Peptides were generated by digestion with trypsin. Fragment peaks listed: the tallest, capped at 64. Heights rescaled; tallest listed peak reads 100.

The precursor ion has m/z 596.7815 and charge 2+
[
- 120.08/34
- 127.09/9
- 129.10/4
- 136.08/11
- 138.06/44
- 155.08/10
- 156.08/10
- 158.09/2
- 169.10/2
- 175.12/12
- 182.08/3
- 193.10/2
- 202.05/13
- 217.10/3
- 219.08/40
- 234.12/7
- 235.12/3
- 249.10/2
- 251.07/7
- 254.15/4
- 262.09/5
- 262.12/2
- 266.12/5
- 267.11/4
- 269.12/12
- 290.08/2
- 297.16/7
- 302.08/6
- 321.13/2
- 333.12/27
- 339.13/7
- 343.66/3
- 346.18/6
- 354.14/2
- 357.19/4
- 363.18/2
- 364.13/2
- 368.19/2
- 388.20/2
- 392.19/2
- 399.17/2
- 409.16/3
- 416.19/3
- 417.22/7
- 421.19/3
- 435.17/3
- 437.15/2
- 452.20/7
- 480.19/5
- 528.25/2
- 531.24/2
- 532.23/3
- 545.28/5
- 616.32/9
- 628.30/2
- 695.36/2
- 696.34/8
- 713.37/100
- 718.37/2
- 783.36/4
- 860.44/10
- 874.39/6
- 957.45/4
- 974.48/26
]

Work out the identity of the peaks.
y1 +R = 175.12, y3 +GN = 346.18, y4 +A = 417.22, y5 +Q = 545.28, y6 +A = 616.32, y7 +P = 713.37, y7 2+ = 357.19, y8 +F = 860.44, y9 +N = 974.48, b2 +AM[+15.9949] = 219.08, b3 +N = 333.12, b4 +F = 480.19, y1-NH3 = 158.09, y5-NH3 = 528.25, y7-NH3 = 696.34, y9-NH3 = 957.45, b2-CH4SO = 155.08, b3-CH4SO = 269.12, b4-CH4SO = 416.19, a4 = 452.20, PA internal = 169.10, NF-CO internal = 234.12, M[+15.9949]N internal = 262.09, NF internal = 262.12, PAQ internal = 297.16, PAQA internal = 368.19, M[+15.9949]NF internal = 409.16, imm F = 120.08

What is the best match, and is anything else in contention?
AM[+15.9949]NFPAQAGNR
Confidence in the match: 0.99